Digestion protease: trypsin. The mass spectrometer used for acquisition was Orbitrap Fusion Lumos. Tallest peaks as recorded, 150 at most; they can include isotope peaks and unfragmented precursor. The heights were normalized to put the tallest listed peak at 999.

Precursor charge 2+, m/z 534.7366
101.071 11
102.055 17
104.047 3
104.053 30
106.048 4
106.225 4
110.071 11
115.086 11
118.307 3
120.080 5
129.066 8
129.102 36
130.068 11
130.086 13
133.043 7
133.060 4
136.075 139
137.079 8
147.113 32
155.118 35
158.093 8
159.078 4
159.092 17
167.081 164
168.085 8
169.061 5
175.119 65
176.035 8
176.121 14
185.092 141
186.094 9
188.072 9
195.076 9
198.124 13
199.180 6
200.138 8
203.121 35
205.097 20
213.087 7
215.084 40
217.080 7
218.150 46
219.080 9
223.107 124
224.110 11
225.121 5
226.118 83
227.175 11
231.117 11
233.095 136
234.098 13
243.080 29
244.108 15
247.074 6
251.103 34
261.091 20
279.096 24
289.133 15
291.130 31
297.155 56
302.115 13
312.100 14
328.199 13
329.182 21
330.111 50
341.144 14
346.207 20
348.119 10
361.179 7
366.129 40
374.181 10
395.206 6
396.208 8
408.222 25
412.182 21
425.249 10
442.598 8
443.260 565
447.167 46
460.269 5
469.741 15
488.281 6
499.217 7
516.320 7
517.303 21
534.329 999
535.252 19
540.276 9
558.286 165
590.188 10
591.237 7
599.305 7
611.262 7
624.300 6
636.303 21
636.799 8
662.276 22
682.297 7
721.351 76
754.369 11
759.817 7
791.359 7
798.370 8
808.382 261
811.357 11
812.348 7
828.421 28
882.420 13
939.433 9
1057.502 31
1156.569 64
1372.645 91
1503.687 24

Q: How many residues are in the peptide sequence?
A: It has 9 residues.

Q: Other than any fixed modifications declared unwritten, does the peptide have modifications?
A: None to report.

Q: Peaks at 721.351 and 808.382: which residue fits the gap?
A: Taking the difference yields 87.031, in agreement with serine (S), residue mass 87.032.

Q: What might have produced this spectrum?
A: EMSYDPQAK 99%

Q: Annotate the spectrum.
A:
147.11	y1
218.15	y2
346.21	y3
443.26	y4
558.29	y5
721.35	y6
361.18	y6 2+
808.38	y7
939.43	y8
261.09	b2
348.12	b3
129.10	y1-H2O
130.09	y1-NH3
200.14	y2-H2O
328.20	y3-H2O
329.18	y3-NH3
425.25	y4-H2O
540.28	y5-H2O
791.36	y7-NH3
243.08	b2-H2O
330.11	b3-H2O
102.06	a1
233.10	a2
185.09	internal-DP-CO
198.12	internal-PQ-CO
213.09	internal-DP
219.08	internal-MS
223.11	internal-SY-CO
226.12	internal-PQ
251.10	internal-SY
279.10	internal-YD
297.16	internal-PQA
341.14	internal-DPQ
366.13	internal-SYD
412.18	internal-DPQA
101.07	imm(Q)
104.05	imm(M)
136.08	imm(Y)
137.08	imm(Y) isotope
186.09	internal-DP-CO isotope
224.11	internal-SY-CO isotope
234.10	a2 isotope